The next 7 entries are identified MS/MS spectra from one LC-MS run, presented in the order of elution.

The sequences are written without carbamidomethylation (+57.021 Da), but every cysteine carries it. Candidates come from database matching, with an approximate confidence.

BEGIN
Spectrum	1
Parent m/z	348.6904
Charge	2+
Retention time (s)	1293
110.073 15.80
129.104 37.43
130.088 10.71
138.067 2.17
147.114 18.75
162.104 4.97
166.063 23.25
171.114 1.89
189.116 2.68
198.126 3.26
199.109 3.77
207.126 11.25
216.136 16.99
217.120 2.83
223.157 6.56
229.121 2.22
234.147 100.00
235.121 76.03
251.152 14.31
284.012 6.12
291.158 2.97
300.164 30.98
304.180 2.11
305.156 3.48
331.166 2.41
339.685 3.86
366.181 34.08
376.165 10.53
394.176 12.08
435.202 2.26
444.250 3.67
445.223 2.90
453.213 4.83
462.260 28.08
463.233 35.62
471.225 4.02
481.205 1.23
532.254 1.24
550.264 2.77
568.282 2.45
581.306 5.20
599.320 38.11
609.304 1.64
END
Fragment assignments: 147.114 y1 | 234.147 y2 | 462.260 y4 | 599.320 y5 | 300.164 y5 2+ | 235.121 b2 | 463.233 b4 | 550.264 b5 | 129.104 y1-H2O | 130.088 y1-NH3 | 216.136 y2-H2O | 217.120 y2-NH3 | 331.166 y3-H2O | 444.250 y4-H2O | 581.306 y5-H2O | 291.158 y5-H2O 2+ | 445.223 b4-H2O | 532.254 b5-H2O | 207.126 a2 | 339.685 prec-H2O 2+ | 223.157 internal HL-CO | 229.121 internal LD | 251.152 internal HL | 366.181 internal HLD | 453.213 internal HLDS | 110.073 imm H
Candidates, best first: {"PHLDSK": 0.90}

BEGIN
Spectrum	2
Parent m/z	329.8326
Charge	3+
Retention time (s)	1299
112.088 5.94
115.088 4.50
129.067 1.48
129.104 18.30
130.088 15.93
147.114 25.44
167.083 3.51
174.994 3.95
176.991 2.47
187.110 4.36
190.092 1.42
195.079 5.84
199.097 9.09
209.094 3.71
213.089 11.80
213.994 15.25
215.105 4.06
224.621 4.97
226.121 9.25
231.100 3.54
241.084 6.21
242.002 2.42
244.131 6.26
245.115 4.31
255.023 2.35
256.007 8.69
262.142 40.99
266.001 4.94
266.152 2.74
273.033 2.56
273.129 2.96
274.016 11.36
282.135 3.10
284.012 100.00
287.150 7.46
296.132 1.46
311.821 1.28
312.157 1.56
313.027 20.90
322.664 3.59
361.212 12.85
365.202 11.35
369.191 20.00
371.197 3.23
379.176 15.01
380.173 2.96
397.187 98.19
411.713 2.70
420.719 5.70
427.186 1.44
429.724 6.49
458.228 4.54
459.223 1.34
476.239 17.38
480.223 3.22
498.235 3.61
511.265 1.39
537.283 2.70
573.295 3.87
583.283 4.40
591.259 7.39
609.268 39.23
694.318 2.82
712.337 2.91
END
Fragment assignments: 147.114 y1 | 262.142 y2 | 361.212 y3 | 476.239 y4 | 573.295 y5 | 287.150 y5 2+ | 365.202 y6 2+ | 429.724 y7 2+ | 129.104 y1-H2O | 130.088 y1-NH3 | 244.131 y2-H2O | 245.115 y2-NH3 | 458.228 y4-H2O | 420.719 y7-H2O 2+ | 241.084 b2-H2O | 397.187 b3-H2O | 199.097 b3-H2O 2+ | 609.268 b5-H2O | 231.100 a2 | 187.110 internal DV-CO | 213.089 internal PD | 215.105 internal DV | 312.157 internal PDV | 369.191 internal RPD | 427.186 internal PDVD | 498.235 internal ERPD | 112.088 imm R-NH3
Candidates, best first: {"EERPDVDK": 0.99}

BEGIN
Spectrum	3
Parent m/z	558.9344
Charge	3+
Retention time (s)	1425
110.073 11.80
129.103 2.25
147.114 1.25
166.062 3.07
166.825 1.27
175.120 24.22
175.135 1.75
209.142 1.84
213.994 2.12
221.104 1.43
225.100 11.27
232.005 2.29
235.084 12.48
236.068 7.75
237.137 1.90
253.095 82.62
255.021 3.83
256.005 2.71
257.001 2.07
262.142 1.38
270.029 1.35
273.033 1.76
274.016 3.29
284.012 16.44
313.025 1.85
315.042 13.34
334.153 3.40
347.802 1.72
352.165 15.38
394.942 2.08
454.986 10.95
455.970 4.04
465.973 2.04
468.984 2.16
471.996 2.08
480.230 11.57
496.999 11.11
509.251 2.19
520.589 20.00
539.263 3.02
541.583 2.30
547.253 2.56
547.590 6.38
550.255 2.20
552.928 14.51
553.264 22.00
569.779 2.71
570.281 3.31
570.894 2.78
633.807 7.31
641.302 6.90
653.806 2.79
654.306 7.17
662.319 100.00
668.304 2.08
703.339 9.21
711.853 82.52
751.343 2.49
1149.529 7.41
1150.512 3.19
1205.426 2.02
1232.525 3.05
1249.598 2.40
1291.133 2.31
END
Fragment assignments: 175.120 y1 | 569.779 y9 2+ | 633.807 y10 2+ | 662.319 y11 2+ | 711.853 y12 2+ | 520.589 y13 3+ | 253.095 b2 | 352.165 b3 | 653.806 y11-NH3 2+ | 703.339 y12-NH3 2+ | 235.084 b2-H2O | 334.153 b3-H2O | 225.100 a2 | 552.928 prec-H2O 3+ | 209.142 internal HV-CO | 237.137 internal HV | 110.073 imm H | 553.264 prec-H2O 3+ 13C | 570.281 y9 2+ 13C
Candidates, best first: {"DHVGQGFHRYSTDR": 0.90}

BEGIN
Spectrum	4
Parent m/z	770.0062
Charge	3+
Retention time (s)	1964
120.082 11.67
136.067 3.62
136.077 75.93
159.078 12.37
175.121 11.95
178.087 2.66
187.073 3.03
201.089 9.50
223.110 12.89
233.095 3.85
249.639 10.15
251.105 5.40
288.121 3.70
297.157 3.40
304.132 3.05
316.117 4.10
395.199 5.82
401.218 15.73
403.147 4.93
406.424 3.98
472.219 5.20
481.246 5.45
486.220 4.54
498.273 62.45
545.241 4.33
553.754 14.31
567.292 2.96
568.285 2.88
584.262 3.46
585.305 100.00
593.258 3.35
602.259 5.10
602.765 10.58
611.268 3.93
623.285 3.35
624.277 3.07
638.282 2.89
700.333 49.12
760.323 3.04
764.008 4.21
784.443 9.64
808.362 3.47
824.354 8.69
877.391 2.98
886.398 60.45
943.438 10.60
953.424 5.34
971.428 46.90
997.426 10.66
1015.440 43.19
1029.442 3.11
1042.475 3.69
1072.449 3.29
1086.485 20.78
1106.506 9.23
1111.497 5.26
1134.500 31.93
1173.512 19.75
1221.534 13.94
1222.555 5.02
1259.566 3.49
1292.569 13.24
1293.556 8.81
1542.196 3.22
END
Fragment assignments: 175.121 y1 | 401.218 y3 | 498.273 y4 | 249.639 y4 2+ | 585.305 y5 | 700.333 y6 | 886.398 y8 | 1015.440 y9 | 1086.485 y10 | 1173.512 y11 | 481.246 y4-NH3 | 567.292 y5-H2O | 997.426 y9-H2O | 159.078 internal SA | 187.073 internal DA | 201.089 internal AE | 223.110 internal YS-CO | 233.095 internal YS-H2O | 251.105 internal YS | 288.121 internal SAE | 316.117 internal AED | 403.147 internal SAED | 120.082 imm F | 136.077 imm Y
Candidates, best first: {"(carb)-SLSHRSGGFYSAEDADSPPER": 0.90}

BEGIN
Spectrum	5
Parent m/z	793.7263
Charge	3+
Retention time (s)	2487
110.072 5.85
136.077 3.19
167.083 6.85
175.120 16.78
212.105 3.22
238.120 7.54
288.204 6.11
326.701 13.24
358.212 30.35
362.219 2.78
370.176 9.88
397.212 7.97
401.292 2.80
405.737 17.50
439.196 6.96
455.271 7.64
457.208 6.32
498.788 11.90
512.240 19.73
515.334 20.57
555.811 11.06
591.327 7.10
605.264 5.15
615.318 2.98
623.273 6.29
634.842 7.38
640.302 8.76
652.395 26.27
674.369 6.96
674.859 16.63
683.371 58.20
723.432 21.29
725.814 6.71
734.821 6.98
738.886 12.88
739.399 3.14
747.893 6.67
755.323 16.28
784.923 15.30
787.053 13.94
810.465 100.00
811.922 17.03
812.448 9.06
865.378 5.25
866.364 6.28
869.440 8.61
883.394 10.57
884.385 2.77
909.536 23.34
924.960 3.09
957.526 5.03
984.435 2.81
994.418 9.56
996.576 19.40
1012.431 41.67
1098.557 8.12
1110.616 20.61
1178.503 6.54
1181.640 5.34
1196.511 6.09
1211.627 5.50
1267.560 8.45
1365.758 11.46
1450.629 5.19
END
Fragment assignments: 175.120 y1 | 288.204 y2 | 401.292 y3 | 515.334 y4 | 652.395 y5 | 326.701 y5 2+ | 723.432 y6 | 362.219 y6 2+ | 810.465 y7 | 405.737 y7 2+ | 909.536 y8 | 455.271 y8 2+ | 996.576 y9 | 498.788 y9 2+ | 1110.616 y10 | 555.811 y10 2+ | 1181.640 y11 | 591.327 y11 2+ | 634.842 y12 2+ | 683.371 y13 2+ | 747.893 y14 2+ | 811.922 y16 2+ | 869.440 y17 2+ | 674.369 y13-H2O 2+ | 674.859 y13-NH3 2+ | 738.886 y14-H2O 2+ | 924.960 y18-NH3 2+ | 370.176 internal PSAN | 457.208 internal PSANS | 110.072 imm H
Candidates, best first: {"(ac)-LKDDQDGAEPSANSVSAHNLLR": 0.99}

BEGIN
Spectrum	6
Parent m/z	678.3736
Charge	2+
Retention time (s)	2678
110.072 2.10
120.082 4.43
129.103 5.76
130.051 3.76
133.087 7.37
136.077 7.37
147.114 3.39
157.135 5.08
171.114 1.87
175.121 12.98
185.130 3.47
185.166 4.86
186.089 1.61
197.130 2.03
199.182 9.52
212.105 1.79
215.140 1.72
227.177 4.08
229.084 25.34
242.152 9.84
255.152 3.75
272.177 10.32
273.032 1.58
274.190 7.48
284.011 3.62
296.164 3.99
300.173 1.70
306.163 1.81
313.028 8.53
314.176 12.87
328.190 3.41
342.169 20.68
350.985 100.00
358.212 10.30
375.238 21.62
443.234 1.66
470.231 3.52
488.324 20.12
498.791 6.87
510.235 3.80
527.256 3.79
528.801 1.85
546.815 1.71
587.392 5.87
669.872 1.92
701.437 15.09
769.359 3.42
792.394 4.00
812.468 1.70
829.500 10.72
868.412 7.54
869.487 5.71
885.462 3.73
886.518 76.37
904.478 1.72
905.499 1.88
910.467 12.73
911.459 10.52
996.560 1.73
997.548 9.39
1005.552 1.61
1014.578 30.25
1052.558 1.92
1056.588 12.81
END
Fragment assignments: 175.121 y1 | 274.190 y2 | 375.238 y3 | 488.324 y4 | 587.392 y5 | 701.437 y6 | 829.500 y7 | 886.518 y8 | 1014.578 y9 | 229.084 b2 | 342.169 b3 | 470.231 b4 | 527.256 b5 | 769.359 b7 | 358.212 y3-NH3 | 812.468 y7-NH3 | 869.487 y8-NH3 | 996.560 y9-H2O | 997.548 y9-NH3 | 498.791 y9-H2O 2+ | 314.176 a3 | 186.089 internal QG | 197.130 internal LT-H2O | 215.140 internal LT | 242.152 internal LQ
Candidates, best first: {"(ac)-GELQGQNVLTVR": 0.99}

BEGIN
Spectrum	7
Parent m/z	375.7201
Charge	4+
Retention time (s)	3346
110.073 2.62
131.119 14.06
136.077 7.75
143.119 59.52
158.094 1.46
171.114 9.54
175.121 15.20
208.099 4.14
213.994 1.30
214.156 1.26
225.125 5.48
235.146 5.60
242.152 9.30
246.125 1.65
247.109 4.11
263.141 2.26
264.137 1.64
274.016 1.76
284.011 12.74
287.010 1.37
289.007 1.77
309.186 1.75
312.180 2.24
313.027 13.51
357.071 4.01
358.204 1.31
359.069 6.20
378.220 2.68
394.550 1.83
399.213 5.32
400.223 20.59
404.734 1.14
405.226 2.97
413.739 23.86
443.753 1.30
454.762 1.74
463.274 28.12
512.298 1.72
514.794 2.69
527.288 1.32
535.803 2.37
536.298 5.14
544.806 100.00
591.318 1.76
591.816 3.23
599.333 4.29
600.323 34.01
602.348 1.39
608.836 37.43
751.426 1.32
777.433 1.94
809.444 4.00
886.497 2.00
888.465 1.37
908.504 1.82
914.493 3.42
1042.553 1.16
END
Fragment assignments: 175.121 y1 | 312.180 y2 | 399.213 y3 | 512.298 y4 | 599.333 y5 | 378.220 y6 2+ | 413.739 y7 2+ | 463.274 y8 2+ | 309.186 y8 3+ | 544.806 y9 2+ | 608.836 y10 2+ | 171.114 b2 | 158.094 y1-NH3 | 809.444 y7-NH3 | 404.734 y7-H2O 2+ | 405.226 y7-NH3 2+ | 454.762 y8-NH3 2+ | 535.803 y9-H2O 2+ | 536.298 y9-NH3 2+ | 600.323 y10-NH3 2+ | 143.119 a2 | 214.156 internal LQ-CO | 235.146 internal YV-CO | 242.152 internal LQ | 263.141 internal YV | 110.073 imm H | 136.077 imm Y
Candidates, best first: {"GILQYVARSLSHR": 0.99}

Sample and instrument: Organism: Homo sapiens. Proteins were cut into peptides with trypsin. Precursor fragmentation: HCD.